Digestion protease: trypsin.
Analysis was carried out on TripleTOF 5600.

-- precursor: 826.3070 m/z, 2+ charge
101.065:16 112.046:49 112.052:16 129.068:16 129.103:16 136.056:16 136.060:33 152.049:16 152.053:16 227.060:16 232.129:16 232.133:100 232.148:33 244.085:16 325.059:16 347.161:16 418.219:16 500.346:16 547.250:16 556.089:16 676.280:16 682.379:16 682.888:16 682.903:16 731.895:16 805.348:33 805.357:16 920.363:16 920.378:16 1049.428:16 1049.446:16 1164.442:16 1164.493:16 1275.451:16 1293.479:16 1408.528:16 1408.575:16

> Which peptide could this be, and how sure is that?
GADDEDEDEEEADGR
Estimated probability: 0.99

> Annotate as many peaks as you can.
347.161 y3 | 547.250 y5 | 676.280 y6 | 805.348 y7 | 920.363 y8 | 1049.428 y9 | 1164.442 y10 | 1293.479 y11 | 1408.528 y12 | 129.068 b2 | 1275.451 y11-H2O

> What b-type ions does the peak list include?
b2.

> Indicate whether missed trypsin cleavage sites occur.
It has none.

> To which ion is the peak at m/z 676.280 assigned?
m/z: 676.280 | Ion: y6 | Description: the last 6 residues (EEADGR), charge 1+